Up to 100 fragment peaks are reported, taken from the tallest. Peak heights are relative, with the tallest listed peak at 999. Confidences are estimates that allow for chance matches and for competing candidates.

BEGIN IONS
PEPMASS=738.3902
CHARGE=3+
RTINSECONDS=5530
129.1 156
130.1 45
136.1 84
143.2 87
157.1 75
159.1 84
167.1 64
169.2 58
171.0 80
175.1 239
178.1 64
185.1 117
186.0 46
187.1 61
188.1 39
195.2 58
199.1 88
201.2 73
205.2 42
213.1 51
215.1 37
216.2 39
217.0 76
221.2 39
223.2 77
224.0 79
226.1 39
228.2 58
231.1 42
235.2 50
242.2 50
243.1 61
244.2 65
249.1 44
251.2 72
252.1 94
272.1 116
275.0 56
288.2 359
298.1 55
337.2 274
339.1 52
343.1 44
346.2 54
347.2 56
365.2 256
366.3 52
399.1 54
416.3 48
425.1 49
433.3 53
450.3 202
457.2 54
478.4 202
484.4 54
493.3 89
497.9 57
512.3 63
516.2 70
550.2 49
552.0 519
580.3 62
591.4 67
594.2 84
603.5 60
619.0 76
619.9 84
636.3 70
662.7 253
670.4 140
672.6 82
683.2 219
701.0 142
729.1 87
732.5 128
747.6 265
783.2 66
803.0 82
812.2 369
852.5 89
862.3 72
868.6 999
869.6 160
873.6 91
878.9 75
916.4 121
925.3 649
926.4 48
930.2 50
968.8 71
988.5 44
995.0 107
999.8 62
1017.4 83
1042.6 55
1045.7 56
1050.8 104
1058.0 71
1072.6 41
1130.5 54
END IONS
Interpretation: IGGHLLEEFDSELTRVELR
Assignment confidence: 0.99
Modifications: none | Monoisotopic mass: 2212.1488 Da | Error: -0.0 ppm | Matched intensity: 49% | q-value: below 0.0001 | Source protein: 3-oxoacyl-[acyl-carrier-protein] synthase 2 (MSMEG_4328, A0R0B5) | Location: 59-77 | Observed mass: 2212.149 Da
Peaks accounted for:
| m/z | ion |
|---|---|
| 143.2 | a2 |
| 171.0 | b2 |
| 175.1 | y1 |
| 228.2 | b3 |
| 288.2 | y2 |
| 347.2 | b4-H2O |
| 365.2 | b4 |
| 366.3 | b4 iso1 |
| 478.4 | b5 |
| 516.2 | y4 |
| 552.0 | y9^2+ |
| 591.4 | b6 |
| 662.7 | y16^3+ |
| 672.6 | y5 |
| 683.2 | y11^2+ |
| 701.0 | y18^3+ |
| 732.5 | prec-H2O^3+ |
| 747.6 | y12^2+ |
| 803.0 | y13-H2O^2+ |
| 812.2 | y13^2+ |
| 868.6 | y14^2+ |
| 925.3 | y15^2+ |
| 1050.8 | y18^2+ |

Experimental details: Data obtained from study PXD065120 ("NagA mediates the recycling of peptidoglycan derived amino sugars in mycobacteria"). The specimen is from Mycolicibacterium smegmatis. Sample details: material: whole cells; medium: Middlebrook 7H9; time: mid-exponential phase (OD600 0.8); genotype: wild type. Protein digestion was performed with trypsin. These spectra were measured on Orbitrap Fusion. The fragment scans are low resolution (about ±0.5 m/z).